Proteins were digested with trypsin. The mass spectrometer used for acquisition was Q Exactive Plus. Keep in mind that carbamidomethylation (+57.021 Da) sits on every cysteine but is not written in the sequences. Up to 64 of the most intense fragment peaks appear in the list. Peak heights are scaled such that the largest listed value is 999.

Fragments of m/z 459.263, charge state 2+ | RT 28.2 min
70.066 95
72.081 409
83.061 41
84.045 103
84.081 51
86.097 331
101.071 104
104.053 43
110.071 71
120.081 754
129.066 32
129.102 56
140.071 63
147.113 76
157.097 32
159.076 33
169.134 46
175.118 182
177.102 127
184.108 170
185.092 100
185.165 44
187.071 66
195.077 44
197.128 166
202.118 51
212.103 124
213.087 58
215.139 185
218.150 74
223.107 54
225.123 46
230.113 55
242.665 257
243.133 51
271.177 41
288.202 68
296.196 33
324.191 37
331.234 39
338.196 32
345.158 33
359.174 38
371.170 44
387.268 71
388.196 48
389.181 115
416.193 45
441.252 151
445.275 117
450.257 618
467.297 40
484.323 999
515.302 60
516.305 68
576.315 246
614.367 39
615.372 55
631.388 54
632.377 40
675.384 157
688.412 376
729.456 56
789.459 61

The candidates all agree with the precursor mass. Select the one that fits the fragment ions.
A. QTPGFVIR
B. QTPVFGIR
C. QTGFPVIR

QTGFPVIR, option C. Series b and y, matched ions: 6 for A, 5 for B and 9 for C.

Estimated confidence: near certain
Matched peaks: 175.118 -> y_1, 288.202 -> y_2, 387.268 -> y_3, 484.323 -> y_4, 242.665 -> y_4++, 631.388 -> y_5, 688.412 -> y_6, 789.459 -> y_7, 230.113 -> b_2, 271.177 -> y_2-NH3, 467.297 -> y_4-NH3, 614.367 -> y_5-NH3, 212.103 -> b_2-H2O, 213.087 -> b_2-NH3, 416.193 -> b_4-H2O, 101.071 -> a_1, 202.118 -> a_2, 450.257 -> prec-H2O++, 159.076 -> internal TG, 169.134 -> internal PV-CO, 197.128 -> internal PV, 70.066 -> Imm-P, 72.081 -> Imm-V, 84.045 -> Imm-Q-NH3, 86.097 -> Imm-L/I, 120.081 -> Imm-F